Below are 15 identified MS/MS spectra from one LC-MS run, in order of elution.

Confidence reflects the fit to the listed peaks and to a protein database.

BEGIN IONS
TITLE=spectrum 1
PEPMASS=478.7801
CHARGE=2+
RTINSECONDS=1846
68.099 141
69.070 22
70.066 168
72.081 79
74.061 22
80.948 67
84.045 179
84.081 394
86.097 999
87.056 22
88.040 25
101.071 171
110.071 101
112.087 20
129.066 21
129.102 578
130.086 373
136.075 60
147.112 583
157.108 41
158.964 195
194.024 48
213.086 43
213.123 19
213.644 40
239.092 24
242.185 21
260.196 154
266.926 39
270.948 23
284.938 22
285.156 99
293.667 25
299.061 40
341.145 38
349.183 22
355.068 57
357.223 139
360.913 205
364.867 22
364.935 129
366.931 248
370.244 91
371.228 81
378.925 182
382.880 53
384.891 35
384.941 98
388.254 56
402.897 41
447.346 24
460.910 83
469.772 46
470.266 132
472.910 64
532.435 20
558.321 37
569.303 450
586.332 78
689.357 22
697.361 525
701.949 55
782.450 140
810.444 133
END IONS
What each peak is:
mz,ion
147.11,y1
260.20,y2
388.25,y3
357.22,b3
569.30,b5
285.16,b5^2
697.36,b6
349.18,b6^2
810.44,b7
129.10,y1-18
130.09,y1-17
242.19,y2-18
370.24,y3-18
371.23,y3-17
782.45,a7
469.77,parent-18^2
470.27,parent-17^2
213.09,PD internal
341.15,PDQ internal
70.07,P immonium
84.05,Q-17 immonium
84.08,K-17 immonium
86.10,L/I immonium
88.04,D immonium
101.07,Q immonium
112.09,R-17 immonium
Suggested sequence: RISPDQIK (confidence 90%)
PTMs: none
Elemental formula: C41H73N13O13
Matched intensity: 69%
Observed mass: 955.546 Da

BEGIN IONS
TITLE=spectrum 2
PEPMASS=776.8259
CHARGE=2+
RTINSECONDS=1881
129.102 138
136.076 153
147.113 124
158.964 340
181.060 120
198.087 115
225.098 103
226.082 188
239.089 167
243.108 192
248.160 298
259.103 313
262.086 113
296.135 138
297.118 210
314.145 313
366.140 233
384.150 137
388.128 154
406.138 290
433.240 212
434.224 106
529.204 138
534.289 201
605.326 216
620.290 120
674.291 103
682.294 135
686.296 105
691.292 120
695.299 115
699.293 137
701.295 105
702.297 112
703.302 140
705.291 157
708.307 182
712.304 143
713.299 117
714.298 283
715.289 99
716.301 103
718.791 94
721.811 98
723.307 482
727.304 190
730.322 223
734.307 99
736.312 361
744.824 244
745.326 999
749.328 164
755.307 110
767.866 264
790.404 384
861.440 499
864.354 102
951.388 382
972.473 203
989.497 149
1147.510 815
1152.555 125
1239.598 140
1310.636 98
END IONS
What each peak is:
mz,ion
147.11,y1
248.16,y2
434.22,y4
620.29,y6
749.33,y7
864.35,y8
951.39,y9
1147.51,y11
259.10,b3
406.14,b4
129.10,y1-18
388.13,b4-18
744.82,parent-64^2
Suggested sequence: GSNM[+15.9949]PVSDEGEGETK (confidence 99%)
PTMs: oxidation on M4
Elemental formula: C60H97N17O29S
Matched intensity: 25%
Observed mass: 1551.637 Da
Probable second peptide in the scan: QNASYQAGQATGQTK, charge 2, m/z 776.87; its peaks: b2 243.11, b3 314.15, y4 433.24, y5 534.29, y6 605.33, y8 790.40, y9 861.44, y10 989.50, y12 1239.60, y13 1310.64

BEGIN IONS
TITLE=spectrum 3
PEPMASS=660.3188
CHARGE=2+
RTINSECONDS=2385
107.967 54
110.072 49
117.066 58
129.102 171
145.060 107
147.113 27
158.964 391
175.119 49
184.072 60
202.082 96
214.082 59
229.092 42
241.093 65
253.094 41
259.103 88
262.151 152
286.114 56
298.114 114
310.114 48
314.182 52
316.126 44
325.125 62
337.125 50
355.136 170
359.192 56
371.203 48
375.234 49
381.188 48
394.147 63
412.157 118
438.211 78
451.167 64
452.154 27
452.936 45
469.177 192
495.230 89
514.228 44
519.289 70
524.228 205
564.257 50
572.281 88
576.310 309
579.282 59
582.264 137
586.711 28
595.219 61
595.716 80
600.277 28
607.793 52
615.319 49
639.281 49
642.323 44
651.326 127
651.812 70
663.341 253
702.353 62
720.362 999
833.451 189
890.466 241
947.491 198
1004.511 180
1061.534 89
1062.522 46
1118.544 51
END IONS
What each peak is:
mz,ion
175.12,y1
947.49,y7
1004.51,y8
1061.53,y9
1118.54,y10
202.08,b2
259.10,b3
316.13,b4
184.07,b2-18
241.09,b3-18
298.11,b4-18
355.14,b5-18
564.26,b11-18^2
651.81,parent-17^2
Suggested sequence: NSGGGRRNSMQR (confidence 90%)
PTMs: none
Elemental formula: C48H86N24O18S
Matched intensity: 19%
Observed mass: 1318.623 Da

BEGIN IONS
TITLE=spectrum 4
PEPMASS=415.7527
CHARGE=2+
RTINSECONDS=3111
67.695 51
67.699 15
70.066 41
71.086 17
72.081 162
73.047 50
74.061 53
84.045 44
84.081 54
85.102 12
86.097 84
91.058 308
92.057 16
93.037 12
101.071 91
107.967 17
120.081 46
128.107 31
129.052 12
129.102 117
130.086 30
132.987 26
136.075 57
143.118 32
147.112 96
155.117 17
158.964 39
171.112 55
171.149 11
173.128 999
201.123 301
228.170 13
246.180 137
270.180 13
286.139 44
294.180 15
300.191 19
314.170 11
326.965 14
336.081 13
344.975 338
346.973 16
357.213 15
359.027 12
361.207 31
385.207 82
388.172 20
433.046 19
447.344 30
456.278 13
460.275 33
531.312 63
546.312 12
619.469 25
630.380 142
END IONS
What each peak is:
mz,ion
147.11,y1
246.18,y2
361.21,y3
460.28,y4
531.31,y5
630.38,y6
201.12,b2
300.19,b3
129.10,y1-18
130.09,y1-17
228.17,y2-18
74.06,a1
173.13,a2
143.12,VA-28 internal
171.11,VA internal
270.18,VVA internal
286.14,AVD internal
314.17,VDV internal
385.21,VAVD internal
72.08,V immonium
84.08,K-17 immonium
Suggested sequence: TVVAVDVK (confidence 99%)
PTMs: none
Elemental formula: C37H67N9O12
Matched intensity: 62%
Observed mass: 829.491 Da

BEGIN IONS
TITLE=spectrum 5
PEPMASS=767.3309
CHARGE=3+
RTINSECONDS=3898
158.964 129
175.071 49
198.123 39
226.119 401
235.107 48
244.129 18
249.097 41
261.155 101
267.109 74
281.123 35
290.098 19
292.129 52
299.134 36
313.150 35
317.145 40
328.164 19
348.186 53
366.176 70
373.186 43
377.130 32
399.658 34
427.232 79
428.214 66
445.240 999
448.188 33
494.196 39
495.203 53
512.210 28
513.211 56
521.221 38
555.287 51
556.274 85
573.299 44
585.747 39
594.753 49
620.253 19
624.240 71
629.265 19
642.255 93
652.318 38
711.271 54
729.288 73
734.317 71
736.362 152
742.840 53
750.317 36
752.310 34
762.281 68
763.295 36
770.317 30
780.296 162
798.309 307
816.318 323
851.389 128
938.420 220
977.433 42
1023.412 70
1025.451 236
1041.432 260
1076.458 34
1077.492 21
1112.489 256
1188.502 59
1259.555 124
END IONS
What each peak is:
mz,ion
261.16,y2
348.19,y3
445.24,y4
573.30,y5
736.36,y6
851.39,y7
938.42,y8
1025.45,y9
1112.49,y10
1259.56,y11
742.84,y13^2
267.11,b2
366.18,b3
513.21,b4
642.26,b5
729.29,b6
816.32,b7
1041.43,b9
521.22,b9^2
1188.50,b10
594.75,b10^2
244.13,y2-17
427.23,y4-18
428.21,y4-17
555.29,y5-18
556.27,y5-17
734.32,y13-17^2
249.10,b2-18
495.20,b4-18
624.24,b5-18
711.27,b6-18
798.31,b7-18
399.66,b7-18^2
448.19,b8-18^2
977.43,b9-64
1023.41,b9-18
512.21,b9-18^2
585.75,b10-18^2
629.27,b11-18^2
175.07,SS internal
198.12,PQ-28 internal
226.12,PQ internal
235.11,FS internal
281.12,PSN-18 internal
290.10,SSD internal
292.13,YQ internal
299.13,PSN internal
313.15,SPQ internal
373.19,PQF internal
377.13,SSSD internal
Suggested sequence: EHVM[+15.9949]ESSPQFSSSDYQPSNK (confidence 99%)
PTMs: oxidation on M4
Elemental formula: C96H142N26O38S
Matched intensity: 88%
Observed mass: 2298.971 Da

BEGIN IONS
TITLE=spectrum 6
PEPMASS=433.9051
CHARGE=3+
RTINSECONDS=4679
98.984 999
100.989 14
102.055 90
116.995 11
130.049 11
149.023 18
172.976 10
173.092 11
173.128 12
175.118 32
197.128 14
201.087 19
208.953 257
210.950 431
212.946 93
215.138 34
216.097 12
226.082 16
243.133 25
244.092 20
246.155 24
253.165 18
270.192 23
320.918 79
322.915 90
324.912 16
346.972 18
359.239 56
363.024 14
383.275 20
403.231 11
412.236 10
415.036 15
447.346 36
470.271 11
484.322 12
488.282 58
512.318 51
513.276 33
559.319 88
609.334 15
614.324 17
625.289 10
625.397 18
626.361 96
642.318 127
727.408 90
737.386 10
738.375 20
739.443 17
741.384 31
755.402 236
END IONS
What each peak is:
mz,ion
175.12,y1
246.16,y2
359.24,y3
488.28,y4
559.32,y5
513.28,b4
642.32,b5
741.38,b6
470.27,y4-18
625.29,b5-17
614.32,a5
102.06,E immonium
Suggested sequence: NRLEEVAEIAR (confidence 90%)
PTMs: none
Elemental formula: C54H94N18O19
Matched intensity: 16%
Source protein: 11-beta-hydroxysteroid dehydrogenase 1A (HSD1, P0DKC5)
Observed mass: 1298.693 Da

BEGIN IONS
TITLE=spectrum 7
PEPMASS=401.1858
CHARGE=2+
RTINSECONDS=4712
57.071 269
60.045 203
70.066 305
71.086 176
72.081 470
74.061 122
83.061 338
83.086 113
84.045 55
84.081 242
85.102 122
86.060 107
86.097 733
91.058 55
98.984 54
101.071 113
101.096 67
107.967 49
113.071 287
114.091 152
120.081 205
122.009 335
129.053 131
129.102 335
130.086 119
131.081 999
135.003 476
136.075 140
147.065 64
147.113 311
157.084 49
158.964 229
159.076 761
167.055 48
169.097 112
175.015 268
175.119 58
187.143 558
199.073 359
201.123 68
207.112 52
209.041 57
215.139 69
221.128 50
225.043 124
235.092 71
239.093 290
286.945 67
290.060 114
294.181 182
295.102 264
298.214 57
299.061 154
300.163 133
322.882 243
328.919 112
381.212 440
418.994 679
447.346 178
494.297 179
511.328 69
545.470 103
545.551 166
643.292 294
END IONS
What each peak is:
mz,ion
147.11,y1
294.18,y2
381.21,y3
494.30,y4
643.29,y5
159.08,b2
129.10,y1-18
130.09,y1-17
290.06,b3-18
131.08,a2
60.05,S immonium
84.08,K-17 immonium
86.10,L/I immonium
120.08,F immonium
Suggested sequence: ASC[+45.9877]ISFK (confidence 90%)
Observed mass: 800.357 Da

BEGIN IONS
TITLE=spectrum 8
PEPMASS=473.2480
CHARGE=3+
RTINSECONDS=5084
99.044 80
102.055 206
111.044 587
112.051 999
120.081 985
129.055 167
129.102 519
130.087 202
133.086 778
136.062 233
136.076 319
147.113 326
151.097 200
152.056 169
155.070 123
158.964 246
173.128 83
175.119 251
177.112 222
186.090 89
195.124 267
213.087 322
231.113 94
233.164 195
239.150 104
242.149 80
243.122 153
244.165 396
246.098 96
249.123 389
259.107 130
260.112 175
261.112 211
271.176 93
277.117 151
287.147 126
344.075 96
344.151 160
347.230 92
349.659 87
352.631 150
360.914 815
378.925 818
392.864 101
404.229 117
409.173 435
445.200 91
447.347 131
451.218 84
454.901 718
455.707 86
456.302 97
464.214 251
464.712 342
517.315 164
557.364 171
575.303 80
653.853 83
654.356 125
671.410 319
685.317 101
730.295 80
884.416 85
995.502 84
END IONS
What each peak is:
mz,ion
147.11,y1
195.12,y3^2
575.30,y5
451.22,y8^2
404.23,b3
517.32,b4
129.10,y1-18
130.09,y1-17
102.06,E immonium
120.08,F immonium
Suggested sequence: KFQLPDNADLEK (confidence 90%)
PTMs: none
Elemental formula: C63H100N16O21
Matched intensity: 19%
Source protein: 17.7 kDa class II heat shock protein (HSP17.7, O81822)
Observed mass: 1416.722 Da

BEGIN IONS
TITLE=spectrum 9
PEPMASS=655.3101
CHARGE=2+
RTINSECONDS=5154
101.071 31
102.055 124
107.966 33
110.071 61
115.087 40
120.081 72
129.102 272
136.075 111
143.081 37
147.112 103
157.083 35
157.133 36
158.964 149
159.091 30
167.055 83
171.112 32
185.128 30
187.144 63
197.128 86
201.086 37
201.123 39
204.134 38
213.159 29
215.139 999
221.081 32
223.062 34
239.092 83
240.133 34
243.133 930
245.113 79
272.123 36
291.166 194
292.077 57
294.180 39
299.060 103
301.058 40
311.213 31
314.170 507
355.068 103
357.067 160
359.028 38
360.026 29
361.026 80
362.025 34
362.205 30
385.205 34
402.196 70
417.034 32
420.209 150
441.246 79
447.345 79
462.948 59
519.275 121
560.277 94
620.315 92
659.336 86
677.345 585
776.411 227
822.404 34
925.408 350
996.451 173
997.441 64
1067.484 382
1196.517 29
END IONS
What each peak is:
mz,ion
147.11,y1
204.13,y2
291.17,y3
420.21,y4
519.28,y5
677.35,y7
776.41,y8
925.41,y9
996.45,y10
1067.48,y11
1196.52,y12
243.13,b2
314.17,b3
385.21,b4
129.10,y1-18
402.20,y4-18
659.34,y7-18
215.14,a2
115.09,AA-28 internal
143.08,AA internal
201.09,EA internal
201.12,TV internal
272.12,EAA internal
292.08,AAC[+45.9877] internal
102.06,E immonium
Suggested sequence: LEAAC[+45.9877]VGTVESGK (confidence 90%)
Observed mass: 1308.606 Da

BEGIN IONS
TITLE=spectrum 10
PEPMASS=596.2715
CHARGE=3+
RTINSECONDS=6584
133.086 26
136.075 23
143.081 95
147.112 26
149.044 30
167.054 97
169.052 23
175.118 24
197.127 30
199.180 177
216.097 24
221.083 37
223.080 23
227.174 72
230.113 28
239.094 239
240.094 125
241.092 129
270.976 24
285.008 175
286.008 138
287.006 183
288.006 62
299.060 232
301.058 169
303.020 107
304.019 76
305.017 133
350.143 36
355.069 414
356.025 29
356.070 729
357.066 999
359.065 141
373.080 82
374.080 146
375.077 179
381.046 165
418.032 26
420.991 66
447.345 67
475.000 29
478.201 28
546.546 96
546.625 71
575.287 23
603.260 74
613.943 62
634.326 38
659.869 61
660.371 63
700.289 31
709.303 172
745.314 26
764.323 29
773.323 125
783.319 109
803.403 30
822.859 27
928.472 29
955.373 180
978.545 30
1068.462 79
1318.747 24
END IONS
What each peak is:
mz,ion
175.12,y1
634.33,y5
783.32,y6
955.37,y8
1068.46,y9
603.26,y10^2
709.30,y12^2
773.32,y14^2
822.86,y15^2
143.08,b2
700.29,y12-18^2
764.32,y14-18^2
Suggested sequence: AAVGAPDHLGDC[+45.9877]PFSQR (confidence 90%)
Source protein: Glutathione S-transferase DHAR1, mitochondrial (DHAR1, Q9FWR4)
Observed mass: 1785.793 Da

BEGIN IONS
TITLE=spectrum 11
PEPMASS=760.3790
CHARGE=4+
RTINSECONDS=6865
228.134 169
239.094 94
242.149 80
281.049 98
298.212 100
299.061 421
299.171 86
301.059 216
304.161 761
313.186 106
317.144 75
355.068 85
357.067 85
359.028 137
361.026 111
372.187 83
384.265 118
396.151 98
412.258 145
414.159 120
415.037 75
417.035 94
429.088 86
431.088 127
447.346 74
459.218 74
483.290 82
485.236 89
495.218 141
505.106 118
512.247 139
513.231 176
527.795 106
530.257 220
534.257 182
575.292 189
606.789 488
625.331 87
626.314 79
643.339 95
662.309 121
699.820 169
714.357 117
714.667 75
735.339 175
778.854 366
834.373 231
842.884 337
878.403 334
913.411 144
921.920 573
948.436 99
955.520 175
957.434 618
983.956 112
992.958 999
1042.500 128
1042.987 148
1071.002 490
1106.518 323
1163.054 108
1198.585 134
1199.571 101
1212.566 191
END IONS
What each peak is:
mz,ion
304.16,y2
575.29,y4
1212.57,y10
606.79,y10^2
699.82,y12^2
735.34,y13^2
778.85,y14^2
842.88,y15^2
878.40,y16^2
921.92,y17^2
957.43,y18^2
992.96,y19^2
662.31,y19^3
1042.50,y20^2
1071.00,y21^2
1106.52,y22^2
1163.05,y23^2
1198.59,y24^2
317.14,b4
530.26,b6
643.34,b7
955.52,b11
834.37,y15-17^2
913.41,y17-17^2
948.44,y18-18^2
983.96,y19-18^2
414.16,b5-17
512.25,b6-18
513.23,b6-17
625.33,b7-18
626.31,b7-17
228.13,AGV internal
242.15,LAG internal
298.21,IAL internal
299.17,AGVA internal
313.19,ALAG internal
372.19,GTNV internal
Suggested sequence: ASGTNVIALAGVAASAQSAADHNATVDRDER (confidence 99%)
PTMs: none
Elemental formula: C123H204N42O48
Matched intensity: 73%
Observed mass: 3037.487 Da

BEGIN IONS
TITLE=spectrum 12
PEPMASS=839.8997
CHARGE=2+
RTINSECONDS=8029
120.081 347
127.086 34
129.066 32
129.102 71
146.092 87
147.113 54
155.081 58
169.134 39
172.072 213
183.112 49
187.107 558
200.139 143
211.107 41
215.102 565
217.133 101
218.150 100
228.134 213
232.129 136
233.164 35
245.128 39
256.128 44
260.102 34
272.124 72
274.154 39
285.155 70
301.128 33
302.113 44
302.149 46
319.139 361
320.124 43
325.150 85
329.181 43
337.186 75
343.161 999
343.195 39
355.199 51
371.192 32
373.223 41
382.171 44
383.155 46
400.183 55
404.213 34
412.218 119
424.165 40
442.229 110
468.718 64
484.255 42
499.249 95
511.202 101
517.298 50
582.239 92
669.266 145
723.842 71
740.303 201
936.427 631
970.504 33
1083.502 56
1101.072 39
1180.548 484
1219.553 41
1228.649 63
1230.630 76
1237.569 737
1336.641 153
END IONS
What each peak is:
mz,ion
147.11,y1
218.15,y2
424.17,y4
511.20,y5
582.24,y6
669.27,y7
740.30,y8
936.43,y10
468.72,y10^2
1083.50,y11
1180.55,y12
1237.57,y13
1336.64,y14
215.10,b2
343.16,b3
442.23,b4
499.25,b5
129.10,y1-18
200.14,y2-18
1219.55,y13-18
723.84,y15-18^2
325.15,b3-18
187.11,a2
127.09,GP-28 internal
155.08,GP internal
217.13,PF-28 internal
228.13,VQ internal
245.13,PF internal
285.16,QVG internal
302.15,GPF internal
329.18,VASA internal
355.20,PVAS internal
120.08,F immonium
Suggested sequence: DVQVGPFPVASASGC[+45.9877]AK (confidence 90%)
Observed mass: 1677.785 Da

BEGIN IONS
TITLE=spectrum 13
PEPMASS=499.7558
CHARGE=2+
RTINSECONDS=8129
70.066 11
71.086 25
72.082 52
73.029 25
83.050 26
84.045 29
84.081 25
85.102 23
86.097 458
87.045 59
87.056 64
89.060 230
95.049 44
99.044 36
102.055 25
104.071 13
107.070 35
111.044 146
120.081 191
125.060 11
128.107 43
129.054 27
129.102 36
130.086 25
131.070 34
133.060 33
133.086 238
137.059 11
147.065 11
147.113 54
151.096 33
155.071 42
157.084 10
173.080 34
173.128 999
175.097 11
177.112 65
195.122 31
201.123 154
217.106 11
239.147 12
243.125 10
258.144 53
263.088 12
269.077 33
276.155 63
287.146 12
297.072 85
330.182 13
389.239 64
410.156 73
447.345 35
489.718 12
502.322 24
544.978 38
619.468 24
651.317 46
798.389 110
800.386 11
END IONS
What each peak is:
mz,ion
147.11,y1
276.16,y2
389.24,y3
502.32,y4
651.32,y5
798.39,y6
201.12,b2
129.10,y1-18
130.09,y1-17
258.14,y2-18
330.18,b3-18
173.13,a2
263.09,C[+45.9877]I internal
269.08,FC[+45.9877]-28 internal
297.07,FC[+45.9877] internal
410.16,IFC[+45.9877] internal
84.05,E-18 immonium
84.08,K-17 immonium
86.10,L/I immonium
102.06,E immonium
120.08,F immonium
Suggested sequence: SIFC[+45.9877]IIEK (confidence 90%)
Observed mass: 997.497 Da

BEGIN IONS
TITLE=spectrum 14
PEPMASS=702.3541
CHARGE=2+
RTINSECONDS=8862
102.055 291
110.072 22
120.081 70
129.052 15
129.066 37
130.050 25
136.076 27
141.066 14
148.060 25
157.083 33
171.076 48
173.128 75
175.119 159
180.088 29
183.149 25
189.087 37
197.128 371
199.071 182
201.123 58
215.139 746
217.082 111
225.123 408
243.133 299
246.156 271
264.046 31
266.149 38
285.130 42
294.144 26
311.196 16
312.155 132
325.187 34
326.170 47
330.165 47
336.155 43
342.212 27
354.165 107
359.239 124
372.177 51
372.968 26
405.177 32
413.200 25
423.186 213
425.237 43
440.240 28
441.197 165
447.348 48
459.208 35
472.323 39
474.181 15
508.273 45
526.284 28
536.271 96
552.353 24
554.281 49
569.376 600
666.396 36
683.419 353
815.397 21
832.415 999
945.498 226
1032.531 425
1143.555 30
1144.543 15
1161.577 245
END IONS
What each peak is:
mz,ion
175.12,y1
246.16,y2
359.24,y3
472.32,y4
569.38,y5
683.42,y6
342.21,y6^2
832.42,y7
945.50,y8
1032.53,y9
1161.58,y10
243.13,b2
372.18,b3
459.21,b4
552.35,y5-17
666.40,y6-17
1143.56,y10-18
1144.54,y10-17
225.12,b2-18
354.17,b3-18
441.20,b4-18
554.28,b5-18
102.06,a1
215.14,a2
173.13,SL-28 internal
189.09,ES-28 internal
199.07,ES-18 internal
201.12,SL internal
217.08,ES internal
264.05,C[+45.9877]N internal
312.16,LES-18 internal
325.19,NPI internal
330.17,LES internal
474.18,LC[+45.9877]NP internal
Suggested sequence: ELESLC[+45.9877]NPIIAR (confidence 90%)
Observed mass: 1402.694 Da

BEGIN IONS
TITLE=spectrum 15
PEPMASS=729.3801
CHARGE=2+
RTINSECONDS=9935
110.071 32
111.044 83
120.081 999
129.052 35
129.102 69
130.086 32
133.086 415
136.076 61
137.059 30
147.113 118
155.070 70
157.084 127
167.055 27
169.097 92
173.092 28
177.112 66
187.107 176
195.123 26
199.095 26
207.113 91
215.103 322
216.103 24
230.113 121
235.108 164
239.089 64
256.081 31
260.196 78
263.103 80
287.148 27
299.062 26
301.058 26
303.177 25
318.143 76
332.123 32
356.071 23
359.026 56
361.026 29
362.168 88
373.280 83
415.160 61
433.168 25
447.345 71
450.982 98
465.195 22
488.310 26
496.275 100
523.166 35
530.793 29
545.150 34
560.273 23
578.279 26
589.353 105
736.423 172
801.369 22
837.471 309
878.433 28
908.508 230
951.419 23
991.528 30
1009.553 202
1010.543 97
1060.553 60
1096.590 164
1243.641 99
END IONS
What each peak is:
mz,ion
147.11,y1
260.20,y2
373.28,y3
488.31,y4
589.35,y5
736.42,y6
837.47,y7
908.51,y8
1009.55,y9
1096.59,y10
1243.64,y11
215.10,b2
362.17,b3
129.10,y1-18
130.09,y1-17
496.28,y9-18^2
187.11,a2
173.09,TA internal
207.11,FS-28 internal
235.11,FS internal
263.10,DF internal
465.20,TFTD internal
120.08,F immonium
Suggested sequence: VDFSTATFTDILK (confidence 99%)
PTMs: none
Elemental formula: C67H104N14O22
Matched intensity: 62%
Observed mass: 1456.746 Da

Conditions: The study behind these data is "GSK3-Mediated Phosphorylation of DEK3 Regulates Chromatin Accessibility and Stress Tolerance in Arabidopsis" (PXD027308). Species: Arabidopsis thaliana. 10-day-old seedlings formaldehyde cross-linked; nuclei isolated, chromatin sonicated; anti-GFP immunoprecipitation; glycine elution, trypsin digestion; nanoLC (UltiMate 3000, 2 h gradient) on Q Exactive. The sample: material: seedling nuclei; time: 10 days old; genotype: DEK3 T313D-GFP (phospho-mimic); treatment: GFP immunoprecipitation; extract: anti-GFP pull-down of cross-linked nuclear extract. Proteolytic enzyme: trypsin. Fragment spectra were generated by HCD and measured on Q Exactive.